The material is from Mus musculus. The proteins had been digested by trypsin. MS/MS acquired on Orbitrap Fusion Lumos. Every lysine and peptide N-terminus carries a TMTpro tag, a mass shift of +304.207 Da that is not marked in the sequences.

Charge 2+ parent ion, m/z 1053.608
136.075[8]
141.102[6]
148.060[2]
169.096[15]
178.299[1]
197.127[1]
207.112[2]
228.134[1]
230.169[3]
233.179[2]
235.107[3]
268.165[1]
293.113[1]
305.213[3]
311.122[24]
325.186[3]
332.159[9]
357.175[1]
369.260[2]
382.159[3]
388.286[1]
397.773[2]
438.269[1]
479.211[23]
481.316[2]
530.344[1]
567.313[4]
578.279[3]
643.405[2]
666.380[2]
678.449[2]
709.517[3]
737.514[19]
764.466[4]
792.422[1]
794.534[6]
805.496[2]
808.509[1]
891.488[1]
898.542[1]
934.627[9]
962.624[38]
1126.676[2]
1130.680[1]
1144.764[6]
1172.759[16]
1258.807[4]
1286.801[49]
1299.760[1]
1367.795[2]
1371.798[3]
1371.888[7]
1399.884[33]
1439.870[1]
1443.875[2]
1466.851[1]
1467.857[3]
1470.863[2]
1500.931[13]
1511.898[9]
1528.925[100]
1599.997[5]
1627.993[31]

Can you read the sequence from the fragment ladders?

For precursor m/z 1053.608 and charge 2+: neutral mass 2105.201 Da.

y fragments, read from the C-terminus, starting with one water and one proton (19.018):
y1 148.060: +129.042 = E
y2 311.122: +163.062 = Y
y3 382.159: +71.037 = A
y4 479.211: +97.052 = P
y5 578.279: +99.068 = V
Interval from the last y ion to the full peptide (MH+): 1527.93 = residues left unassigned

The b series goes from the N-terminus, and its starting value is a proton (1.007):
b1 737.514: +736.507 = K(+304.21) with the terminal +304.21
b2 794.534: +57.020 = G
b4 962.624: +168.090 = tentatively A + P, order unknown
b6 1172.759: +210.135 = tentatively L/I + P, order unknown
b7 1286.801: +114.042 = N
b8 1399.884: +113.083 = L/I
b9 1528.925: +129.041 = E
b10 1627.993: +99.068 = V

Putting the steps together: KG(168.090 Da)(210.135 Da)NLEVPAYE. This is not a full sequence. L is written for L/I.

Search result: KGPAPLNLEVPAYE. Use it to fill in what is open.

168.090 Da is PA, whose residues add up to 168.090.
210.135 Da is PL, whose residues add up to 210.137.
Calculated mass 2105.202 Da; observed 2105.201 Da.

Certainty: 99%
Marked peaks:
136.075	imm. Y
141.102	internal-PA-CO
148.060	y1+
169.096	internal-PA
197.127	internal-VP
207.112	internal-AY-CO
228.134	internal-LN
235.107	internal-AY
268.165	internal-VPA
293.113	y2-H2O+
305.213	cleaved tag
311.122	y2+
325.186	internal-PLN
332.159	internal-PAY
357.175	internal-NLE
382.159	y3+
438.269	internal-PLNL
479.211	y4+
567.313	internal-PLNLE
578.279	y5+
666.380	internal-PLNLEV
709.517	a1+
737.514	b1+
794.534	b2+
805.496	b10-H2O++
898.542	b12++
934.627	a4+
962.624	b4+
1144.764	a6+
1172.759	b6+
1258.807	a7+
1286.801	b7+
1371.888	a8+
1399.884	b8+
1500.931	a9+
1511.898	b9-NH3+
1528.925	b9+
1599.997	a10+
1627.993	b10+